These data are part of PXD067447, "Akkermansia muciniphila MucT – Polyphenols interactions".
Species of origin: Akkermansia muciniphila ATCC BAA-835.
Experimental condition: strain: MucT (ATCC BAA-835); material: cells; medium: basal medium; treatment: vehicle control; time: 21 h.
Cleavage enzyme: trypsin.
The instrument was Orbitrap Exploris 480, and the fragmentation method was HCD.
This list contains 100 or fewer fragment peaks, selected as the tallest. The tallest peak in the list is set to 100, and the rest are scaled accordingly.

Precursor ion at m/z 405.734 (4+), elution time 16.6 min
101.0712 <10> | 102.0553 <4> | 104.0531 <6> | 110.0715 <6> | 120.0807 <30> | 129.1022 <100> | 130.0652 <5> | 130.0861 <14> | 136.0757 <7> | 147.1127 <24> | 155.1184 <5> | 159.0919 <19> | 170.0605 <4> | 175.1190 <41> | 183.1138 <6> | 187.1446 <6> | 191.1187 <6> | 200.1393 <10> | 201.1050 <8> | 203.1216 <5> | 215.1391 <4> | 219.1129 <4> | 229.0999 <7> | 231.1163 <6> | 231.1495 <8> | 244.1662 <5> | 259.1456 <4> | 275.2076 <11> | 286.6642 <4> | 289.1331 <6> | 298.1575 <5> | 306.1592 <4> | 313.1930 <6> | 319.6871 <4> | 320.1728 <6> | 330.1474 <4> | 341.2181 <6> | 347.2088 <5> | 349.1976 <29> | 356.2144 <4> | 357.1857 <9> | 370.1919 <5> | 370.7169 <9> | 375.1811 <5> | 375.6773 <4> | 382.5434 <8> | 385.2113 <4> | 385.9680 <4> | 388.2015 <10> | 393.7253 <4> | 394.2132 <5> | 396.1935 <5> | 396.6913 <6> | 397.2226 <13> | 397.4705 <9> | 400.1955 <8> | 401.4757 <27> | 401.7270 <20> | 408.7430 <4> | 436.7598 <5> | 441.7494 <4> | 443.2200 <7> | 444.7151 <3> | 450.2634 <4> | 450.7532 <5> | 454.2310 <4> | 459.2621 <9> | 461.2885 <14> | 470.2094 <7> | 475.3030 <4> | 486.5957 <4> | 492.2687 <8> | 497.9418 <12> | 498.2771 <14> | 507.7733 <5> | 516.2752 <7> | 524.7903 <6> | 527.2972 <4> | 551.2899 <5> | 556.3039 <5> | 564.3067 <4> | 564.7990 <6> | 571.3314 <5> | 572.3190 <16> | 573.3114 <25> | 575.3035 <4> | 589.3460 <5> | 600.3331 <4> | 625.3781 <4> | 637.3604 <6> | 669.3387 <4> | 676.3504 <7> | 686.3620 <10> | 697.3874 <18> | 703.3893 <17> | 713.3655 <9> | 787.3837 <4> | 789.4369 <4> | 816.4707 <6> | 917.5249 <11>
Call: KFAKPMTLNQWKK
Assignment confidence: very strong, 99%
Monoisotopic mass: 1618.9018 Da | Matched intensity: 55% | Backbone bonds with an ion: 11 of 12 | Source protein: PDZ domain-containing protein (Amuc_2107, B2UPN8) | Location: 331-343 | Organism: Akkermansia muciniphila
Peak assignments: y1 = 147.11, y2 = 275.21, y3 = 461.29, y3 2+ = 231.15, y4 = 589.35, y6 = 816.47, y6 2+ = 408.74, y8 2+ = 524.79, y9 2+ = 573.31, y9 3+ = 382.54, y10 2+ = 637.36, y12 3+ = 497.94, b3 = 347.21, b4 = 475.30, b6 = 703.39, b8 = 917.52, b8 2+ = 459.26, y1-H2O = 129.10, y1-NH3 = 130.09, y4-H2O = 571.33, y4-NH3 = 572.32, y4-NH3 2+ = 286.66, y8-NH3 2+ = 516.28, y9-H2O 2+ = 564.31, y9-NH3 2+ = 564.80, b2-NH3 = 259.15, b6-NH3 = 686.36, b7-H2O 2+ = 393.73, b7-NH3 2+ = 394.21, b8-H2O 2+ = 450.26, b8-NH3 2+ = 450.75, b9-NH3 2+ = 507.77, p-NH3 4+ = 401.48, PMT internal = 330.15, Imm-Q = 101.07, Imm-M = 104.05, Imm-F = 120.08, Imm-W = 159.09, p-NH3 4+ isotope = 401.73, y12 3+ isotope = 498.28